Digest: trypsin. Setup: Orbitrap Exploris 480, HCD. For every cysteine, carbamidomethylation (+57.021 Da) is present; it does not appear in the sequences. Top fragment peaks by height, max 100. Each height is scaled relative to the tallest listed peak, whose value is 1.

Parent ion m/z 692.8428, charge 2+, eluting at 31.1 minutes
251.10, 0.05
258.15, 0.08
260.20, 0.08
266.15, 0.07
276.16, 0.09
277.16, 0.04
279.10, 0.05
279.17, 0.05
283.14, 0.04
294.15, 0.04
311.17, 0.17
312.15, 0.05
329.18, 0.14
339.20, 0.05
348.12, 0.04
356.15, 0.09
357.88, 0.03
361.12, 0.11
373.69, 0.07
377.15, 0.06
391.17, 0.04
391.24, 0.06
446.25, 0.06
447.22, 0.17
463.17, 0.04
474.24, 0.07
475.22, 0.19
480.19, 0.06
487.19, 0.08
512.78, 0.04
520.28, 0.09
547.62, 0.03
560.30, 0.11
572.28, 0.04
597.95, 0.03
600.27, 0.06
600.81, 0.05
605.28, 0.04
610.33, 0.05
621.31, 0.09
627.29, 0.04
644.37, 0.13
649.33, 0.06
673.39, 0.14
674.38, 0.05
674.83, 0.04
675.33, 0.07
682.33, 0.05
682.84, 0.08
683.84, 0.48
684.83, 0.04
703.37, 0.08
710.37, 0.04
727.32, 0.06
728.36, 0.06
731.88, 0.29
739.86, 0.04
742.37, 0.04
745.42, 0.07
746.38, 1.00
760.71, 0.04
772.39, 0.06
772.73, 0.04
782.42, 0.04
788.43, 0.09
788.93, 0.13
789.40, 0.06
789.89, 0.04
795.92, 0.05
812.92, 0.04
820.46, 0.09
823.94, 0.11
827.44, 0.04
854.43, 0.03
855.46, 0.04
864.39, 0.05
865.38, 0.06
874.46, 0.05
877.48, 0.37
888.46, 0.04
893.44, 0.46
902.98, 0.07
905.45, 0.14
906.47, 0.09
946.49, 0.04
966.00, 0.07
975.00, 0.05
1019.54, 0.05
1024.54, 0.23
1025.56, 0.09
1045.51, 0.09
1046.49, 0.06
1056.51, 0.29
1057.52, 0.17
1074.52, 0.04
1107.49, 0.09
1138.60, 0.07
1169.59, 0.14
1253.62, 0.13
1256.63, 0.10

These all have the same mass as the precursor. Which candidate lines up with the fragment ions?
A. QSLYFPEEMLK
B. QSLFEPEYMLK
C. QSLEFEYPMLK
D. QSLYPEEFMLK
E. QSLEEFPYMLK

A fits best. b and y ions matched in the spectrum: 12 for A, 6 for B, 6 for C, 8 for D and 6 for E.

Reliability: very strong
Explained peaks:
y2 260.20
y3 391.24
y4 520.28
y5 649.33
y6 746.38
y6^2 373.69
y7 893.44
y7^2 447.22
y8 1056.51
y9 1169.59
y10 1256.63
b3 329.18
y6-H2O 728.36
b3-H2O 311.17
b3-NH3 312.15
b4-H2O 474.24
b4-NH3 475.22
b5-H2O 621.31
b9-H2O 1107.49
precursor-H2O^2 683.84
int. LY 277.16
int. PEE 356.15
int. PEEM 487.19
int. PEEML 600.27